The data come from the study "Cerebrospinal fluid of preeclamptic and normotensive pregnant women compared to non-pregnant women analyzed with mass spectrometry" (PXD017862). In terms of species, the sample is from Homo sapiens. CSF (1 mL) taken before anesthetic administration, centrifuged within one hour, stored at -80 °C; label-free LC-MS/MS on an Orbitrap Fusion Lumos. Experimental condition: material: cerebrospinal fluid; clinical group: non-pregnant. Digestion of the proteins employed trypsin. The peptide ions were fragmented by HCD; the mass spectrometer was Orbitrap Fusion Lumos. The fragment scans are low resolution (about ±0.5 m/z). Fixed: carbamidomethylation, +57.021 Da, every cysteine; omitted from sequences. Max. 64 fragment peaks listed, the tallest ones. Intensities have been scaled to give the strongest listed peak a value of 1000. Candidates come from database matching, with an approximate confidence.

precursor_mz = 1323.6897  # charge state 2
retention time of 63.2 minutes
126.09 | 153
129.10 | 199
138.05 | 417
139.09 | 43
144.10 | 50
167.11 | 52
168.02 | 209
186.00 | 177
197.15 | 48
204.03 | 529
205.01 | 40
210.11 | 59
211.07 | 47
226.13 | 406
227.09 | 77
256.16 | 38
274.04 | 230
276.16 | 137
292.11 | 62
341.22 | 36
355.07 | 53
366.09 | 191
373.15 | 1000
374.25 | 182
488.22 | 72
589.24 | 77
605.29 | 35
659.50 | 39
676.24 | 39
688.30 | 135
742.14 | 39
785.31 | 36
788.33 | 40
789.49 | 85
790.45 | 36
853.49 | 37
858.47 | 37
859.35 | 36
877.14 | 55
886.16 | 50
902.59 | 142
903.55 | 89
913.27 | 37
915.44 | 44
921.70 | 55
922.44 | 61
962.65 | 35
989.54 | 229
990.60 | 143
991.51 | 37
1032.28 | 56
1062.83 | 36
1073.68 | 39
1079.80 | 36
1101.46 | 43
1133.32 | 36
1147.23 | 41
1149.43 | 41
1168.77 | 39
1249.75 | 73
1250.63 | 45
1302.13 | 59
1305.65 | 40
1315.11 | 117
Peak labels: 276.16: y2 +KE | 373.15: y3 +P | 488.22: y4 +N(+0.98) | 589.24: y5 +T | 688.30: y6 +V | 858.47: y8 +AV | 605.29: b5 | 676.24: b6 +A | 789.49: b7 +L | 902.59: b8 +L | 989.54: b9 +S | 1249.75: b11 +PY | 129.10: a1 | 292.11: a2 | 374.25: y3 isotope | 790.45: b7 isotope | 903.55: b8 isotope | 990.60: b9 isotope | 1250.63: b11 isotope
Matches:
  RYTIAALLSPYSYSTTAVVTN(+0.98)PKE (98%)
Modified residues: deamidation on N21
Cleavages seen: 12 of 23
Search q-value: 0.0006
Precursor neutral mass: 2645.365 Da
Order not fixed by the main ion series: R1-A5, P10-Y11, S12-T16, A17-V18, K23-E24